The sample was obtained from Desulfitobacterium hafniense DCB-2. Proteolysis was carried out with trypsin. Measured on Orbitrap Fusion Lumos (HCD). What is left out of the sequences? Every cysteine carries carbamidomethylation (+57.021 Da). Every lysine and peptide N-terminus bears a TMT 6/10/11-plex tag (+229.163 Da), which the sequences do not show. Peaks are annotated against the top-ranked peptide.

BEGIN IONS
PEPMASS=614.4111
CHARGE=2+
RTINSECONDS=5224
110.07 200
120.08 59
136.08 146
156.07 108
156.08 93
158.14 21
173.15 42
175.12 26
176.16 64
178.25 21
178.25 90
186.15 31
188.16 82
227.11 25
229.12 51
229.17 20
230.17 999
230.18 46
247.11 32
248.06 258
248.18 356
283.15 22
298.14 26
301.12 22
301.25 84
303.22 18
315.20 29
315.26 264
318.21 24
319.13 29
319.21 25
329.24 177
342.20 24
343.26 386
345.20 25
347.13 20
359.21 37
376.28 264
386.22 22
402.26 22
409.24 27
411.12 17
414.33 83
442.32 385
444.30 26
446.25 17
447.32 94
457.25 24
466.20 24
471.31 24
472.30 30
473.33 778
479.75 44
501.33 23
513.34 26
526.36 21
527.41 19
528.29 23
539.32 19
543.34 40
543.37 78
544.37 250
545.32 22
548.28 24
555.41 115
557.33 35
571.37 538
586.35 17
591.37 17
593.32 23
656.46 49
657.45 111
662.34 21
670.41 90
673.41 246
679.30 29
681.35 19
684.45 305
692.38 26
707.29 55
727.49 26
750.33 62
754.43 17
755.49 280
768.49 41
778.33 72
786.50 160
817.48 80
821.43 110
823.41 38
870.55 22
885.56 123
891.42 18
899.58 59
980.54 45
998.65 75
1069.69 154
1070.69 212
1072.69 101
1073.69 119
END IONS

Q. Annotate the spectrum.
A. 229.12 is internal-VE, 230.17 is cleaved tag, 315.26 is a_1, 342.20 is internal-VEI, 343.26 is b_1, 376.28 is y_1, 414.33 is a_2, 442.32 is b_2, 473.33 is y_2, 526.36 is y_3-H2O, 543.37 is a_3, 544.37 is y_3, 571.37 is b_3, 656.46 is a_4, 657.45 is y_4, 684.45 is b_4, 727.49 is a_5, 755.49 is b_5, 768.49 is y_5-H2O, 786.50 is y_5, 885.56 is y_6

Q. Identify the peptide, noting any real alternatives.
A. LVEIAPK (99%)

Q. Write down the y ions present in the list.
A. y1, y2, y3, y4, y5 and y6.